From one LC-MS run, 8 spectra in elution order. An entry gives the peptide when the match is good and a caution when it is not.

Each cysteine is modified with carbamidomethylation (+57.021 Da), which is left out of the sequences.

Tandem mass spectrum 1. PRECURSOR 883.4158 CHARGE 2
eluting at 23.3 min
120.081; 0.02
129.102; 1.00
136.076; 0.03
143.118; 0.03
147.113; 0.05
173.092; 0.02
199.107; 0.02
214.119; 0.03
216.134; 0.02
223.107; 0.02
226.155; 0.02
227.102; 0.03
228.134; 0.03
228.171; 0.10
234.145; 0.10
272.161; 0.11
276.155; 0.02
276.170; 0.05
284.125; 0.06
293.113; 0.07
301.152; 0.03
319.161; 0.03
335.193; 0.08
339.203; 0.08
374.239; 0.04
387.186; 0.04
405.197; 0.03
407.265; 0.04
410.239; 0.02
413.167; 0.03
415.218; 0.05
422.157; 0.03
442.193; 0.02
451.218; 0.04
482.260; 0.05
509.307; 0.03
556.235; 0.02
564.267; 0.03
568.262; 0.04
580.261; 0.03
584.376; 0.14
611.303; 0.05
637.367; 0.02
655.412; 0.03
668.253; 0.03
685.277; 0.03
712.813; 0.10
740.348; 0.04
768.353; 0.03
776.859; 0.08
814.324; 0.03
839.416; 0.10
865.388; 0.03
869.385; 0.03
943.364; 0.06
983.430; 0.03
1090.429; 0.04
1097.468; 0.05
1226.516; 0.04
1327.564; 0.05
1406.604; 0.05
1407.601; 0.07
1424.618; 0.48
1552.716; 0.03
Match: (carb)-AVKPTENNEEEFTSK - 0.99
Mods: carbamylation on the N-terminus; Protein's organism: Homo sapiens; Precursor neutral mass: 1764.817 Da
Peak labels:
y1: 147.113
y2: 234.145
y3: 335.193
y4: 482.260
y5: 611.303
y6: 740.348
y7: 869.385
y8: 983.430
y9: 1097.468
y10: 1226.516
y11: 1327.564
y12: 1424.618
y12++: 712.813
y13: 1552.716
y13++: 776.859
b2: 214.119
y1-H2O: 129.102
y2-H2O: 216.134
y12-H2O: 1406.604
y12-NH3: 1407.601
y13-NH3++: 768.353
internal PTEN: 442.193
internal PTENN: 556.235
internal PTENNE: 685.277
imm(F): 120.081

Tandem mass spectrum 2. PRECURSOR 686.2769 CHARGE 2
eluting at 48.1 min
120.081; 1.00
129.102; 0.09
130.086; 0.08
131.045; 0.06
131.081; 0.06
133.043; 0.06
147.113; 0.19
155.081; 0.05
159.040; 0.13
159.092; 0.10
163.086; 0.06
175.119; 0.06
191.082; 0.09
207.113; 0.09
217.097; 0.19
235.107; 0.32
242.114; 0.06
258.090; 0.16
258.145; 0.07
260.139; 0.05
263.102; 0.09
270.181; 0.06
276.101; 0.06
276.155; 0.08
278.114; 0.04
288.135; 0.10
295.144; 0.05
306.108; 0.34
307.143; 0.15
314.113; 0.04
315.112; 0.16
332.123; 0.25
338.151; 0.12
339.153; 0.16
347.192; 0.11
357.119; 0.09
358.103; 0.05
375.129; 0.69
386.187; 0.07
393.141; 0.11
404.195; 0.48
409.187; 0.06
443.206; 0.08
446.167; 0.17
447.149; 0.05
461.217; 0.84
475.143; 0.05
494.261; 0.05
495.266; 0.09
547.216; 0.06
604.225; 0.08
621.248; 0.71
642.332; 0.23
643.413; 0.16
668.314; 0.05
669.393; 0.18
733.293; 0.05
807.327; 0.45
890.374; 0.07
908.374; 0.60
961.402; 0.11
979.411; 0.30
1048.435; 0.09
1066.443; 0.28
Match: (carb)-DFSATWCGPCK - 0.99
Mods: carbamylation on the N-terminus; Protein's organism: Homo sapiens; Precursor neutral mass: 1370.539 Da
Peak labels:
y1: 147.113
y2: 307.143
y3: 404.195
y4: 461.217
y5: 621.248
y6: 807.327
y7: 908.374
y8: 979.411
y9: 1066.443
b1: 159.040
b2: 306.108
b3: 393.141
y1-H2O: 129.102
y1-NH3: 130.086
y3-H2O: 386.187
y4-H2O: 443.206
y5-NH3: 604.225
y8-H2O: 961.402
y9-H2O: 1048.435
b3-H2O: 375.129
b4-H2O: 446.167
b5-H2O: 547.216
b6-H2O: 733.293
a1: 131.045
a2: 278.114
internal GP: 155.081
internal FS-CO: 207.113
internal FS-H2O: 217.097
internal FS: 235.107
internal PC: 258.090
internal TW-CO: 260.139
internal TW: 288.135
internal CGP: 315.112
internal CGPC: 475.143
imm(F): 120.081
imm(C(cam)): 133.043
imm(W): 159.092

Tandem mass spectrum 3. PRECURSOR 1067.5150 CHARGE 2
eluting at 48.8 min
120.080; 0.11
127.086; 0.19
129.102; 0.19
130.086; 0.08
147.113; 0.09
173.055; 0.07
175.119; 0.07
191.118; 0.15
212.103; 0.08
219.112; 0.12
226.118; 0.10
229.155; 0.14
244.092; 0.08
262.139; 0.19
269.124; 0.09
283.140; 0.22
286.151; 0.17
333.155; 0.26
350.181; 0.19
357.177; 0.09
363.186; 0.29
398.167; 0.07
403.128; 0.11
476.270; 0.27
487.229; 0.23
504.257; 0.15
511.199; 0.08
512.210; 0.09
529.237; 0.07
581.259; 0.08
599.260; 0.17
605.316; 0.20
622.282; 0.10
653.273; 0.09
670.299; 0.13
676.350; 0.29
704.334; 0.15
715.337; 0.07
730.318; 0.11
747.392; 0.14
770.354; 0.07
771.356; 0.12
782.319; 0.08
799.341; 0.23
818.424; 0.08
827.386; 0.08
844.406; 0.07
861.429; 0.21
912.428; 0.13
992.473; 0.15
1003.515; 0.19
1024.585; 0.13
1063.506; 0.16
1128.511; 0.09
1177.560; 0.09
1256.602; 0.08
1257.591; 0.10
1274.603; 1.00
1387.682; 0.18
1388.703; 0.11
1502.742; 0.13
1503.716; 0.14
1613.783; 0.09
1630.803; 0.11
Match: FANK(carb)QDLPNAMNAAEITDK - 0.55 or (carb)-FANKQDLPNAMNAAEITDK - 0.40
Positional isomers that this scan does not fully resolve.
Precursor neutral mass: 2133.015 Da
Peak labels, assuming the first:
y1: 147.113
y2: 262.139
y3: 363.186
y4: 476.270
y5: 605.316
y6: 676.350
y7: 747.392
y8: 861.429
y9: 992.473
y10: 1063.506
y11: 1177.560
y12: 1274.603
y13: 1387.682
b2: 219.112
b3: 333.155
b4: 504.257
y1-H2O: 129.102
y1-NH3: 130.086
y8-NH3: 844.406
y12-H2O: 1256.602
y12-NH3: 1257.591
b4-NH3: 487.229
b6-NH3: 730.318
a2: 191.118
internal PN: 212.103
internal QD: 244.092
internal PNA: 283.140
internal NK(carb): 286.151
internal QDL: 357.177
internal NK(carb)QD: 529.237
internal PNAMNA: 599.260
imm(F): 120.080

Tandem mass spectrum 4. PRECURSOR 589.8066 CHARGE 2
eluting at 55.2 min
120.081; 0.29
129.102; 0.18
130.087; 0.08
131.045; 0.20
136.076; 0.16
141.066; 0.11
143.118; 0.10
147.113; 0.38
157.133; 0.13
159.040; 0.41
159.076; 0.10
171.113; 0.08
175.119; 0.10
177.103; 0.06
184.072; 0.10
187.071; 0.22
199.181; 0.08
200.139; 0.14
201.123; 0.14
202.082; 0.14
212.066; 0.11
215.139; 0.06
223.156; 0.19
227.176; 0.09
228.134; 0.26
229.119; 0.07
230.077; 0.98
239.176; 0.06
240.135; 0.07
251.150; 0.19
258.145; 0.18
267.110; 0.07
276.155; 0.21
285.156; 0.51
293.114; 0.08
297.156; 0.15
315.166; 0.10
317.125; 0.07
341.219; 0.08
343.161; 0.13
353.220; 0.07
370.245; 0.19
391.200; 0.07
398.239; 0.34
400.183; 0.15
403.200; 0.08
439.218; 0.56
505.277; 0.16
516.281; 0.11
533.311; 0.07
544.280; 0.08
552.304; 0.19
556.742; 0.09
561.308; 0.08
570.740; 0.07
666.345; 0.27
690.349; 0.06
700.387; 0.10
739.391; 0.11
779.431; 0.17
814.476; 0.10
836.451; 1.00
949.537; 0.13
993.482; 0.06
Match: (carb)-DALGLNIYEK - 0.99
Mods: carbamylation on the N-terminus; Protein's organism: Homo sapiens; Precursor neutral mass: 1177.599 Da
Peak labels:
y1: 147.113
y2: 276.155
y3: 439.218
y4: 552.304
y5: 666.345
y6: 779.431
y7: 836.451
y8: 949.537
b1: 159.040
b2: 230.077
b3: 343.161
b4: 400.183
y1-H2O: 129.102
y1-NH3: 130.087
y2-H2O: 258.145
b2-H2O: 212.066
a1: 131.045
a2: 202.082
a3: 315.166
internal LG-CO: 143.118
internal LG: 171.113
internal LN-CO: 200.139
internal LN: 228.134
internal GLN: 285.156
internal YE: 293.114
internal LNI: 341.219
internal NIY: 391.200
internal LGLN: 398.239
imm(Y): 136.076

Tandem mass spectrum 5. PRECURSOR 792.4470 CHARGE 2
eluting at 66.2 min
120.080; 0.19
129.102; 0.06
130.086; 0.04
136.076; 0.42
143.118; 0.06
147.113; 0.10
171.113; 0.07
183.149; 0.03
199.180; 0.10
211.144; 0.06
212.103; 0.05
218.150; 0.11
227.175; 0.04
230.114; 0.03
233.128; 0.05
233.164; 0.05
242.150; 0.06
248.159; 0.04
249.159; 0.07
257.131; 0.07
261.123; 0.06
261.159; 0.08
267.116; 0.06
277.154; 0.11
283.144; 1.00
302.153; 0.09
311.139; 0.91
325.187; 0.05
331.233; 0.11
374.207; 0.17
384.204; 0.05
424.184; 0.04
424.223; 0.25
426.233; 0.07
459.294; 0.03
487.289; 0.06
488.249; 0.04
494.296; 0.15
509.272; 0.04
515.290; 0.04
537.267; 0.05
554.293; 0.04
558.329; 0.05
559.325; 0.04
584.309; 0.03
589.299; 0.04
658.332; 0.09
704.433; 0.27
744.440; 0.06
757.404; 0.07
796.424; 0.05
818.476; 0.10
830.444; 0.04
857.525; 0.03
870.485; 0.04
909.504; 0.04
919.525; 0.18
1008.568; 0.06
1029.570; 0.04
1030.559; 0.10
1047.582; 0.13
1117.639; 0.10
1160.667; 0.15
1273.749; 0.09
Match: FYLLQTNPLYLAK - 0.99
Mods: none; Protein's organism: Homo sapiens; Precursor neutral mass: 1582.879 Da
Peak labels:
y1: 147.113
y2: 218.150
y3: 331.233
y4: 494.296
y6: 704.433
y7: 818.476
y8: 919.525
y9: 1047.582
y10: 1160.667
y11: 1273.749
b2: 311.139
b3: 424.223
y1-H2O: 129.102
y1-NH3: 130.086
y9-H2O: 1029.570
y9-NH3: 1030.559
y9-H2O++: 515.290
a2: 283.144
internal PL-CO: 183.149
internal LL-CO: 199.180
internal PL: 211.144
internal NP: 212.103
internal LL: 227.175
internal QT: 230.114
internal LQ: 242.150
internal YL-CO: 249.159
internal YL: 277.154
internal NPL: 325.187
internal PLY: 374.207
internal TNPL: 426.233
internal PLYL: 487.289
internal NPLY: 488.249
internal PLYLA: 558.329
imm(F): 120.080
imm(Y): 136.076

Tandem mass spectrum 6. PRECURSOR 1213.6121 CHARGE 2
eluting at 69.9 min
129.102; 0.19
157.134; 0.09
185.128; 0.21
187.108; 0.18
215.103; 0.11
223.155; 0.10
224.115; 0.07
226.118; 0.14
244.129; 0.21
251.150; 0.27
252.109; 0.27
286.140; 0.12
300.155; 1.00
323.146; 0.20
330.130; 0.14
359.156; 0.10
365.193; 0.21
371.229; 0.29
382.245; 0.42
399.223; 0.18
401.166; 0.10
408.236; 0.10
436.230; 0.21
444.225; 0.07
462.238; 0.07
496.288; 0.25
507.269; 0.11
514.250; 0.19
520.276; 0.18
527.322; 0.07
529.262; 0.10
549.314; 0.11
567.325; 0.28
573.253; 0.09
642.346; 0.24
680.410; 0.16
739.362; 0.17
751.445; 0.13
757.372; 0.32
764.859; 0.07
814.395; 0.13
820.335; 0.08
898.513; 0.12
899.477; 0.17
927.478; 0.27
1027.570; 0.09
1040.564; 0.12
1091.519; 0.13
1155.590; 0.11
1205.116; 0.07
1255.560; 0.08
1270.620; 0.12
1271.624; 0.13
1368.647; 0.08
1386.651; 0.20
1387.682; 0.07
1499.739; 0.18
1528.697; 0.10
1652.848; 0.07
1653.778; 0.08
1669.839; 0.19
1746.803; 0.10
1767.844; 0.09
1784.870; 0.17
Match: LADVDKDGLLDDEEFALANHLI - 0.99
Mods: none; Protein's organism: Homo sapiens; Precursor neutral mass: 2425.210 Da
Peak labels:
y3: 382.245
y4: 496.288
y5: 567.325
y6: 680.410
y7: 751.445
y8: 898.513
y11: 1271.624
y12: 1386.651
y13: 1499.739
y15: 1669.839
y16: 1784.870
b2: 185.128
b3: 300.155
b4: 399.223
b5: 514.250
b6: 642.346
b7: 757.372
b8: 814.395
b9: 927.478
b10: 1040.564
b11: 1155.590
b12: 1270.620
b14: 1528.697
b14++: 764.859
b16: 1746.803
b20++: 1091.519
y12-H2O: 1368.647
y16-NH3: 1767.844
b7-H2O: 739.362
a2: 157.134
a4: 371.229
a9: 899.477
internal DV-CO: 187.108
internal DV: 215.103
internal HL-CO: 223.155
internal NH-CO: 224.115
internal DK: 244.129
internal HL: 251.150
internal NH: 252.109
internal ADV: 286.140
internal ANH: 323.146
internal DVD: 330.130
internal DKD: 359.156
internal NHL: 365.193
internal ADVD: 401.166
internal LANH: 436.230

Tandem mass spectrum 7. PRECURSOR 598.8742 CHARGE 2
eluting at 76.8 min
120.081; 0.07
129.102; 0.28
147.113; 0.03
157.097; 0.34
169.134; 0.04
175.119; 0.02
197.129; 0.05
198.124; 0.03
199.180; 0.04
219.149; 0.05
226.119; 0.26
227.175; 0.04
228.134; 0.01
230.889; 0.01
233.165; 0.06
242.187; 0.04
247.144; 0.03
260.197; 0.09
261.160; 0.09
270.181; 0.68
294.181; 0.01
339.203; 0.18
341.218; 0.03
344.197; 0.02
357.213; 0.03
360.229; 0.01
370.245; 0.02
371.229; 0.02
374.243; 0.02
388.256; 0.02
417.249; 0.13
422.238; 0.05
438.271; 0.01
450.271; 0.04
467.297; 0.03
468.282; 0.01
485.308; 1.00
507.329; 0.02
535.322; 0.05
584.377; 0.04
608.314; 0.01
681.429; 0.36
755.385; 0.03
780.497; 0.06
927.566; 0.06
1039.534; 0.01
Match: (carb)-IIFVPVPQLK - 0.99
Mods: carbamylation on the N-terminus; Protein's organism: Homo sapiens; Precursor neutral mass: 1195.734 Da
Peak labels:
y1: 147.113
y2: 260.197
y3: 388.256
y4: 485.308
y5: 584.377
y6: 681.429
y6++: 341.218
y7: 780.497
y8: 927.566
b1: 157.097
b2: 270.181
b3: 417.249
y3-H2O: 370.245
y3-NH3: 371.229
y4-H2O: 467.297
y4-NH3: 468.282
a1: 129.102
a2: 242.187
internal VP-CO: 169.134
internal VP: 197.129
internal PQ-CO: 198.124
internal FV-CO: 219.149
internal PQ: 226.119
internal IF-CO: 233.165
internal FV: 247.144
internal IF: 261.160
internal PVP: 294.181
internal PQL: 339.203
internal FVP: 344.197
internal IFV: 360.229
internal PVPQ: 422.238
internal VPQL: 438.271
internal PVPQL: 535.322
imm(F): 120.081

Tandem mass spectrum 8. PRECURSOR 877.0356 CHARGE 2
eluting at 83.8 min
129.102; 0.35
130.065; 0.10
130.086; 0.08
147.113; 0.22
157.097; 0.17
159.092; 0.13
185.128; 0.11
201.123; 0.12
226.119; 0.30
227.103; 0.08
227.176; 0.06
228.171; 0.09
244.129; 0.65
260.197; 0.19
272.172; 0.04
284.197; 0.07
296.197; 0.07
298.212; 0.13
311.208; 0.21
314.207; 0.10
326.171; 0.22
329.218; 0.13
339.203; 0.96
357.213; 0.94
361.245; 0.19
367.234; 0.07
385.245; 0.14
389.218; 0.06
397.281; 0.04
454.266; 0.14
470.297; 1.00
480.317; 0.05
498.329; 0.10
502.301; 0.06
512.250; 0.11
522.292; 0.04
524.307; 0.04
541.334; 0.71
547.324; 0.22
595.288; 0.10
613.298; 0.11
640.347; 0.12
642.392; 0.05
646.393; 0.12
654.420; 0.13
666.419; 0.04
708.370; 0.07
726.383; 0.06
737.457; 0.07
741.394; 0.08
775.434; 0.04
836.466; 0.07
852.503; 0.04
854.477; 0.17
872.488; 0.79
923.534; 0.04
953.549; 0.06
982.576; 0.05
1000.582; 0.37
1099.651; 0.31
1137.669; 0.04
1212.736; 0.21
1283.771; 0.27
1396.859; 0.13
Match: (carb)-LSLLALVKPEVWTLK - 0.99
Mods: carbamylation on the N-terminus; Protein's organism: Homo sapiens; Precursor neutral mass: 1752.057 Da
Peak labels:
y1: 147.113
y2: 260.197
y3: 361.245
y4: 547.324
y5: 646.393
y6: 775.434
y7: 872.488
y8: 1000.582
y9: 1099.651
y10: 1212.736
y11: 1283.771
y11++: 642.392
y12: 1396.859
b1: 157.097
b2: 244.129
b3: 357.213
b4: 470.297
b5: 541.334
b6: 654.420
y1-NH3: 130.086
y7-H2O: 854.477
y8-H2O: 982.576
b2-H2O: 226.119
b3-H2O: 339.203
a1: 129.102
a3: 329.218
internal LA: 185.128
internal SL: 201.123
internal PE: 227.103
internal LL: 227.176
internal VK: 228.171
internal ALV: 284.197
internal SLL-H2O: 296.197
internal LLA: 298.212
internal SLL: 314.207
internal PEV: 326.171
internal SLLA: 385.245
internal LALV: 397.281
internal VKPE: 454.266
internal PEVW: 512.250
internal PEVWT: 613.298
internal PEVWTL: 726.383
imm(W): 159.092

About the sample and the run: The biological material was derived from Homo sapiens. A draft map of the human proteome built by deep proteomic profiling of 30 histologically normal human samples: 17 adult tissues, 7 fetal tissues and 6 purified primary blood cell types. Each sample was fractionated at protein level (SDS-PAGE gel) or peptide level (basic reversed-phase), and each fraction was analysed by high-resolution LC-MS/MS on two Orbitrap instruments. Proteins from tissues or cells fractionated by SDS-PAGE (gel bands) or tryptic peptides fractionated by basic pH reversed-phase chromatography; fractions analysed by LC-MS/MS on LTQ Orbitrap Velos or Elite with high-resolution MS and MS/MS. Sample conditions: clinical group: histologically normal; time: adult; material: monocytes; extract: basic reversed-phase peptide fractionation; method: basic reversed-phase fractionation, LTQ Orbitrap Elite; fraction: 07. For these spectra the fragmentation method was HCD.